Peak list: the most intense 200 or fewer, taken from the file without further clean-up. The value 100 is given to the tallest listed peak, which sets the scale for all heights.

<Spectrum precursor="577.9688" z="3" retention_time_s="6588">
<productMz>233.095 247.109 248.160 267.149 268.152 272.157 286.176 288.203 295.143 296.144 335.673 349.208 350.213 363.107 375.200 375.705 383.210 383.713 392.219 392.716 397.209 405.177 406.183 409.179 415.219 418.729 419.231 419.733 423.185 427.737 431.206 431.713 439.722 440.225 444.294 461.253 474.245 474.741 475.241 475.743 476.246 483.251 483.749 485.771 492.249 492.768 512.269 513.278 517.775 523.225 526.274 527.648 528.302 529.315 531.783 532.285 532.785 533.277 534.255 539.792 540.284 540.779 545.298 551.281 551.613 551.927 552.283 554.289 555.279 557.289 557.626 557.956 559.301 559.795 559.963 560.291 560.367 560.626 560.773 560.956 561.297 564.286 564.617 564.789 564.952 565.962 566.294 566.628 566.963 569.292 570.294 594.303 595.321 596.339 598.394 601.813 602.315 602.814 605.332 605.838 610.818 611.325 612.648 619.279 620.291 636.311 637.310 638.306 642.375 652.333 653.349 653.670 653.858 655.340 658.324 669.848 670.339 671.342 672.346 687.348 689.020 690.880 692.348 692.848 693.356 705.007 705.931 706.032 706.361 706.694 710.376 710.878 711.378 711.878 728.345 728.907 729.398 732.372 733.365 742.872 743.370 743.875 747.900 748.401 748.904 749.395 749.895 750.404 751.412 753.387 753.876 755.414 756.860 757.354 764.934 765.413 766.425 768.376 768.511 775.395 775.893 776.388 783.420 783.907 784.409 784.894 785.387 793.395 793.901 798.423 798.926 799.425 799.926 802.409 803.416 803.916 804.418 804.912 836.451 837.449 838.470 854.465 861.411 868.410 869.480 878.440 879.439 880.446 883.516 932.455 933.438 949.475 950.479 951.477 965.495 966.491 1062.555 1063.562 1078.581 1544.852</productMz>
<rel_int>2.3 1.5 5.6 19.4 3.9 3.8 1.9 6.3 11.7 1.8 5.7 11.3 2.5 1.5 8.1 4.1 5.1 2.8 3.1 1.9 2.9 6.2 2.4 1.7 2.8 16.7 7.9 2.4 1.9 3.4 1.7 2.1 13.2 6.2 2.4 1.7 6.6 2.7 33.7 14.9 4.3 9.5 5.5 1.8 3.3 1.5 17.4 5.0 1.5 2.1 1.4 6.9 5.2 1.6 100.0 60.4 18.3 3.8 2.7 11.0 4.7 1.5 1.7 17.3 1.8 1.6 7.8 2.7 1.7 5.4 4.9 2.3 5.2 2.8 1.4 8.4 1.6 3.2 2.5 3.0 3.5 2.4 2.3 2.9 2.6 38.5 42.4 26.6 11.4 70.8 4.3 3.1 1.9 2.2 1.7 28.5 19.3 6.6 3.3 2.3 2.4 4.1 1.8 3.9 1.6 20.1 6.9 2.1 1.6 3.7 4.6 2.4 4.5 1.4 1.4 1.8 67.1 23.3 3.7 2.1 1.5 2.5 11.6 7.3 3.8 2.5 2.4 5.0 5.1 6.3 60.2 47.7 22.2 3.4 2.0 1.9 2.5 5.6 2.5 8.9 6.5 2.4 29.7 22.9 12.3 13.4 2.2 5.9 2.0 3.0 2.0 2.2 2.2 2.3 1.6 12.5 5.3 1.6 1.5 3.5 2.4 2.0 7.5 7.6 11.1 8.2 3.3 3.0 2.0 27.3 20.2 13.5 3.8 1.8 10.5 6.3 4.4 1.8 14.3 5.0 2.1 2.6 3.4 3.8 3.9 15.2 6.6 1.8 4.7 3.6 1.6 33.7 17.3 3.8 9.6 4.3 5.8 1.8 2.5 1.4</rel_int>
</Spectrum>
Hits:
1) FFNNLLEALTGYTTK - 99%
Modifications: none
Chemical formula: C81H122N18O24
Theoretical neutral mass: 1730.8879 Da
Share of listed intensity explained: 45%
Cleavages seen: 11 of 14
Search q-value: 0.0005
Measured neutral mass: 1730.885 Da
Explained peaks: 248.160 [y2], 267.149 [a2], 268.152 [a2 13C], 286.176 [int(ALT)], 295.143 [b2], 296.144 [b2 13C], 335.673 [y6++], 349.208 [y3], 350.213 [y3 13C], 383.210 [y7-H2O++], 383.713 [y7-H2O++ 13C], 392.219 [y7++], 415.219 [int(EALT)], 418.729 [y8-H2O++], 419.231 [y8-H2O++ 13C], 419.733 [y8-H2O++ 13C2], 423.185 [int(TGYT)], 427.737 [y8++], 483.251 [y9-H2O++], 483.749 [y9-H2O++ 13C], 492.249 [y9++], 512.269 [y4], 513.278 [y4 13C], 523.225 [b4], 539.792 [y10-H2O++], 540.284 [y10-NH3++], 551.281 [y5-H2O], 552.283 [y5-H2O 13C], 569.292 [y5], 570.294 [y5 13C], 596.339 [y11-H2O++], 605.332 [y11++], 605.838 [y11++ 13C], 619.279 [b5-NH3], 636.311 [b5], 637.310 [b5 13C], 652.333 [y6-H2O], 653.349 [y12-H2O++], 670.339 [y6], 671.342 [y6 13C], 672.346 [y6 13C2], 710.376 [y13-H2O++], 710.878 [y13-H2O++ 13C], 711.378 [y13-H2O++ 13C2], 711.878 [y13-H2O++ 13C3], 732.372 [b6-NH3], 749.395 [b6], 750.404 [b6 13C], 751.412 [b6 13C2], 765.413 [y7-H2O], 783.420 [y7], 783.907 [y14-H2O++], 784.409 [y14-NH3++], 836.451 [y8-H2O], 837.449 [y8-H2O 13C], 854.465 [y8], 861.411 [b7-NH3], 878.440 [b7], 879.439 [b7 13C], 880.446 [b7 13C2], 932.455 [b8-NH3], 949.475 [b8], 950.479 [b8 13C], 951.477 [b8 13C2], 965.495 [y9-H2O], 966.491 [y9-H2O 13C], 1062.555 [b9], 1063.562 [b9 13C], 1078.581 [y10-H2O]

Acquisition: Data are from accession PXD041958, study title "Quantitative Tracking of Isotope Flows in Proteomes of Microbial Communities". Sample conditions: organism: acid mine drainage microbial community; material: biofilm; time: time point 0; setting: laboratory bioreactor, 40 °C, aerobic. The enzyme used for digestion was trypsin. The instrument in this experiment was LTQ Orbitrap Velos; ions were fragmented by CID.